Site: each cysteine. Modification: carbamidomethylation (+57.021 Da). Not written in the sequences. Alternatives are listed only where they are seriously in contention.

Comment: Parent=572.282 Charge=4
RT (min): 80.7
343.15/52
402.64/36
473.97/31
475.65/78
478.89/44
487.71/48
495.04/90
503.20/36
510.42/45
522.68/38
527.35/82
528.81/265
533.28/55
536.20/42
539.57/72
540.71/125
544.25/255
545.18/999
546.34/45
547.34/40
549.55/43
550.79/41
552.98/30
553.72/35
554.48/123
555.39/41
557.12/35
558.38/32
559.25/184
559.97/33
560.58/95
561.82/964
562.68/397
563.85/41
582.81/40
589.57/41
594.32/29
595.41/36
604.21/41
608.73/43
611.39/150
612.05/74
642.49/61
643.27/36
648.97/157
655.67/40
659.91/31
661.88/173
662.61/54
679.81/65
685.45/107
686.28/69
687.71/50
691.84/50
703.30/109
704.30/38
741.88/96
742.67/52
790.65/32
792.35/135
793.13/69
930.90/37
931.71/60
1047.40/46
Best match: GGVECTVTCTVGDLHAITPHR(+6)
ID confidence: secure
PTMs: a heavy SILAC label on R21 | Molecular formula: C88[13C]6H154N30O32S2 | Cleavages seen: 6 of 20 | Protein match: Pro-apoptotic serine protease NMA111 (NMA111, P53920) | Residues: 377-397 | Precursor neutral mass: 2285.099 Da | Residues whose order the peaks leave open: G1-E4, T10-R21
Annotation:
343.15	b4
495.04	y13³⁺
503.20	b5
528.81	y14³⁺
561.82	y10²⁺ or y15³⁺
604.21	b6
648.97	y17³⁺
661.88	y12²⁺
703.30	b7
704.30	b7 13C
741.88	y13²⁺
792.35	y14²⁺

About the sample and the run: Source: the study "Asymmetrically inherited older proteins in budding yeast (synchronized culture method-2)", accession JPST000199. Sample source (organism): Saccharomyces cerevisiae. Digested with trypsin. For these measurements the instrument was LTQ Orbitrap. Fragment tolerance: 0.5 m/z.